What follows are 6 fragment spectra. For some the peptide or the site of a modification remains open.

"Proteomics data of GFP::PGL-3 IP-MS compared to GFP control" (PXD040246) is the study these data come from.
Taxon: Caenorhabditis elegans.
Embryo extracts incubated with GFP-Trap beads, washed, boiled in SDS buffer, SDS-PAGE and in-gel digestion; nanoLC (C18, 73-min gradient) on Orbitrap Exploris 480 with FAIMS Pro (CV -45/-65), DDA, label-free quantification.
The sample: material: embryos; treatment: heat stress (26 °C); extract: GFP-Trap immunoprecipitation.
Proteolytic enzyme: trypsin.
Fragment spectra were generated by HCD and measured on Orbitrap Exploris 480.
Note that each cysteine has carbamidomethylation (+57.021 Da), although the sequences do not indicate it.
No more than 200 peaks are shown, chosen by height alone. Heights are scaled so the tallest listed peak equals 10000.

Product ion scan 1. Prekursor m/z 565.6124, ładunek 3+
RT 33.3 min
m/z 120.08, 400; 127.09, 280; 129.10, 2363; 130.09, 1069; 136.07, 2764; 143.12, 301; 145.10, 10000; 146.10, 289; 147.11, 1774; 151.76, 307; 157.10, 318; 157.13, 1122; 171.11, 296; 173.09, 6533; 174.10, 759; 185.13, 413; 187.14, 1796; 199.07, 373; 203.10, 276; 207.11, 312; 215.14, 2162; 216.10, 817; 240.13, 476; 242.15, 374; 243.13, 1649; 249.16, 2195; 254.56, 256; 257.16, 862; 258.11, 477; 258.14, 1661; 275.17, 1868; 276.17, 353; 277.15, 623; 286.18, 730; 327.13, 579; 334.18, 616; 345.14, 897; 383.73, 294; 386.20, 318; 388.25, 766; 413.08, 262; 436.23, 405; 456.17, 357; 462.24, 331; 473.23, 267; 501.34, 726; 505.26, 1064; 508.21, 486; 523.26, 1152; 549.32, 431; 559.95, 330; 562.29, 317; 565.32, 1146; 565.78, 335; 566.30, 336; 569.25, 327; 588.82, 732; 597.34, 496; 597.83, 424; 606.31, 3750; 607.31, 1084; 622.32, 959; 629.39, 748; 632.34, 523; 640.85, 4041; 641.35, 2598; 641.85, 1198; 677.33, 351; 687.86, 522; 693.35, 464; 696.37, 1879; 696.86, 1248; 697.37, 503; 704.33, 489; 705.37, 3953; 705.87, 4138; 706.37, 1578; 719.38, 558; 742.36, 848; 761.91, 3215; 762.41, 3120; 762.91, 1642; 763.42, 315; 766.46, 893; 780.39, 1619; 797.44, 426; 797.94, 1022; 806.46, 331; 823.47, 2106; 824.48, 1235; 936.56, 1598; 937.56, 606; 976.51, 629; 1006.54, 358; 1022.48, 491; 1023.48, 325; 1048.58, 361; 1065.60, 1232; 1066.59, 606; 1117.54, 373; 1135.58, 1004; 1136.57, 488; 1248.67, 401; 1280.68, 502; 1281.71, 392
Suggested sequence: YLGVEDANNLTTEQK (confidence 99%)
Fragment ions: [(606.31, "y5"), (136.07, "imm Y"), (129.10, "y1-H2O"), (249.16, "a2"), (275.17, "y2"), (147.11, "y1"), (258.14, "y2-NH3"), (607.31, "y5+i"), (130.09, "y1-NH3"), (505.26, "y4"), (257.16, "y2-H2O"), (277.15, "b2"), (334.18, "b3"), (719.38, "y6"), (276.17, "y2+i"), (386.20, "y3-H2O"), (562.29, "b5")]

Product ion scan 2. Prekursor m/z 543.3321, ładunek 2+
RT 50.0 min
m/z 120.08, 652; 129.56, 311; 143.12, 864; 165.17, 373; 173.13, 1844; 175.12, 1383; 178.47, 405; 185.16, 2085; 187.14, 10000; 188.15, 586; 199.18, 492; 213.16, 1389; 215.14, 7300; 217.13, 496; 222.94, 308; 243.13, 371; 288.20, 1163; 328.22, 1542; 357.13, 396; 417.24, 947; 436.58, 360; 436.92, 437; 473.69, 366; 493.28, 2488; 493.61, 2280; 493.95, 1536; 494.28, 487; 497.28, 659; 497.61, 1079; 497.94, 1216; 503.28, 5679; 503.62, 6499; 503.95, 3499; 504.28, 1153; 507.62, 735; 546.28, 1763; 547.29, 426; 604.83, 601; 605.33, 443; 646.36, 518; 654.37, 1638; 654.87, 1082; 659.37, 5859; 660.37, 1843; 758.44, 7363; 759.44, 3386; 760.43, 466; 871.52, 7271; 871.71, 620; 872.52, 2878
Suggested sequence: TLIVLEEIR (confidence 99%)
Fragment ions: [(187.14, "a2"), (758.44, "y6"), (215.14, "b2"), (871.52, "y7"), (659.37, "y5"), (759.44, "y6+i"), (872.52, "y7+i"), (185.16, "internal IV-CO"), (660.37, "y5+i"), (546.28, "y4"), (328.22, "b3"), (213.16, "internal IV"), (175.12, "y1"), (288.20, "y2"), (417.24, "y3"), (188.15, "a2+i"), (547.29, "y4+i"), (243.13, "internal LE")]

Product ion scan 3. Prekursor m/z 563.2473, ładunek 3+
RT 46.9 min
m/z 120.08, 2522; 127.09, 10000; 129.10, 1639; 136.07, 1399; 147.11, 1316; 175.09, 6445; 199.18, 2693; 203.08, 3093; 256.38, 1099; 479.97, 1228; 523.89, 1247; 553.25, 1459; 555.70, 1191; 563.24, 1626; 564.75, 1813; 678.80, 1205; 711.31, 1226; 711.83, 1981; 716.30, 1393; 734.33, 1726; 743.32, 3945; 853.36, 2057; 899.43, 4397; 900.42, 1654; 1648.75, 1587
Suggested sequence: AMEDLFQHYMM(ox)AGK (confidence 60%); alternatively AMEDLFQHYM(ox)MAGK (confidence 30%)
The doubt is over which residue is modified.
Fragment ions for the leading candidate: [(175.09, "a2"), (743.32, "y12²⁺"), (203.08, "b2"), (120.08, "imm F"), (853.36, "y7"), (734.33, "y12-H2O²⁺"), (129.10, "y1-H2O"), (563.24, "precursor³⁺"), (553.25, "y5"), (136.07, "imm Y"), (716.30, "y6"), (147.11, "y1"), (678.80, "y11²⁺")]

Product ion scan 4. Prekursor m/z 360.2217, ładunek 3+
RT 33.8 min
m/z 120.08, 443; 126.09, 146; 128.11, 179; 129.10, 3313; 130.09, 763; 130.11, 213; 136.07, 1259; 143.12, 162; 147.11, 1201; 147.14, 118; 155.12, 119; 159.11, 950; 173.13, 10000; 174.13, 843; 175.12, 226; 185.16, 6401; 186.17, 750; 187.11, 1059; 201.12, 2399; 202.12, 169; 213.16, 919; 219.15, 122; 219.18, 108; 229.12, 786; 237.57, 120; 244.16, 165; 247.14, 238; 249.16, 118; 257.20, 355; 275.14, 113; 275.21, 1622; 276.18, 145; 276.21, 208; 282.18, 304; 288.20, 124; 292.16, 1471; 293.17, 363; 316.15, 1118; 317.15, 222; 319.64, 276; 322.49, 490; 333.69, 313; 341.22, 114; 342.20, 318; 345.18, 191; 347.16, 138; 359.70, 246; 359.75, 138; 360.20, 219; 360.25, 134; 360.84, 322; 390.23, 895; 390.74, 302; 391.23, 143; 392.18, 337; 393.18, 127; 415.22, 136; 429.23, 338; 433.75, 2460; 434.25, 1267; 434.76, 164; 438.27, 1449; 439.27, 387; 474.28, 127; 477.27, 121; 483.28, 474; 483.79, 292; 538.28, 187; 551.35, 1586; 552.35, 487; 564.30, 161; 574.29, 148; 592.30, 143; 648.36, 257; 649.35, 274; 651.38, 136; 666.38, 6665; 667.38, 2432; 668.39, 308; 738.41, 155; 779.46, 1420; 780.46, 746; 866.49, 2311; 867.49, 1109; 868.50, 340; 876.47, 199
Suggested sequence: LVSLDLYKK (confidence 99%)
Fragment ions: [(173.13, "internal SL-CO"), (666.38, "y5"), (185.16, "a2"), (129.10, "y1-H2O"), (433.75, "y7²⁺"), (667.38, "y5+i"), (201.12, "internal SL"), (866.49, "y7"), (275.21, "y2"), (551.35, "y4"), (292.16, "internal YK"), (438.27, "y3"), (779.46, "y6"), (434.25, "y7²⁺+i"), (136.07, "imm Y"), (147.11, "y1"), (316.15, "internal SLD"), (867.49, "y7+i"), (187.11, "internal VS"), (159.11, "internal VS-CO"), (213.16, "b2"), (390.23, "y6²⁺"), (174.13, "internal SL-CO+i"), (229.12, "internal LD"), (130.09, "y1-NH3"), (186.17, "a2+i"), (780.46, "y6+i"), (552.35, "y4+i"), (483.28, "y8²⁺"), (439.27, "y3+i"), (293.17, "internal YK+i"), (257.20, "y2-H2O"), (868.50, "y7+2i"), (429.23, "internal SLDL"), (392.18, "internal DLY"), (342.20, "internal LDL"), (333.69, "y5²⁺"), (668.39, "y5+2i"), (282.18, "b3-H2O"), (390.74, "y6²⁺+i"), (483.79, "y8²⁺+i"), (649.35, "y5-NH3"), (648.36, "y5-H2O"), (317.15, "internal SLD+i"), (130.11, "y1-H2O+i"), (276.21, "y2+i"), (202.12, "internal SL+i"), (434.76, "y7²⁺+2i"), (276.18, "y4²⁺"), (415.22, "internal VSLD"), (474.28, "y8-H2O²⁺")]

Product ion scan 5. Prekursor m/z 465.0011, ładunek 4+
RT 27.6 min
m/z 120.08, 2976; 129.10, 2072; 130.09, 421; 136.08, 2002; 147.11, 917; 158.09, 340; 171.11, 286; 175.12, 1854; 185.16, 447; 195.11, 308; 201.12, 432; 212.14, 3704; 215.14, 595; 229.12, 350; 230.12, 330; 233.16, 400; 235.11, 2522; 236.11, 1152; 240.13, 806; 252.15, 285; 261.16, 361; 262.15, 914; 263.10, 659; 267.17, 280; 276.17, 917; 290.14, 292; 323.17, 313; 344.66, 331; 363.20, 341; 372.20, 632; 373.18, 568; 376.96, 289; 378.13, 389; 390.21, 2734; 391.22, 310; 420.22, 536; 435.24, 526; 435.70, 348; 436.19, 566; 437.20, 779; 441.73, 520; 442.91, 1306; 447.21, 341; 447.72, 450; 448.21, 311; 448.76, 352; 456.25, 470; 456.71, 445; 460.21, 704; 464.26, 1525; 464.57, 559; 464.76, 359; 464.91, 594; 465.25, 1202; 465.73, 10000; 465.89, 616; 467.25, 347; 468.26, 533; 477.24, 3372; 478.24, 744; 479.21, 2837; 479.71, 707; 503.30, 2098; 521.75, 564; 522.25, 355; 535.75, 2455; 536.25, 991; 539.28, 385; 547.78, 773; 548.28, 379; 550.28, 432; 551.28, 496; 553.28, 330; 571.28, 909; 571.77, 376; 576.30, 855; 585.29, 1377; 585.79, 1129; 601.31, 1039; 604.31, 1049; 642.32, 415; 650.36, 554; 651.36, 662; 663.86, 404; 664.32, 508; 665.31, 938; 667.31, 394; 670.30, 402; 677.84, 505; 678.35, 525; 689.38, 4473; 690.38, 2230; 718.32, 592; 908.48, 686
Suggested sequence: HKAELEEKELFLQSR (confidence 90%)
Fragment ions: [(120.08, "imm F"), (390.21, "y3"), (503.30, "y4"), (175.12, "y1"), (604.31, "b10²⁺"), (262.15, "y2"), (547.78, "b9²⁺"), (372.20, "y3-H2O"), (373.18, "y3-NH3"), (650.36, "y5"), (678.35, "b11²⁺+i"), (677.84, "b11²⁺"), (548.28, "b9²⁺+i"), (158.09, "y1-NH3"), (252.15, "y4²⁺")]

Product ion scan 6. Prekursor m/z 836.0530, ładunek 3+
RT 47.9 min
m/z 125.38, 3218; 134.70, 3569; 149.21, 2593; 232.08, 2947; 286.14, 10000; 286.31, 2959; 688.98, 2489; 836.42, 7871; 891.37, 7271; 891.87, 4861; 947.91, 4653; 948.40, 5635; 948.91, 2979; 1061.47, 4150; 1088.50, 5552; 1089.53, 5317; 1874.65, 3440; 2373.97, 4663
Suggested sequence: DGLVNIIGGCCGTTPDHINAMYK (confidence 60%); alternatively something else (confidence 40%)
Fragment ions: [(286.14, "b3"), (891.37, "y16²⁺"), (948.40, "y17²⁺+i"), (891.87, "y16²⁺+i"), (947.91, "y17²⁺"), (1061.47, "y19²⁺")]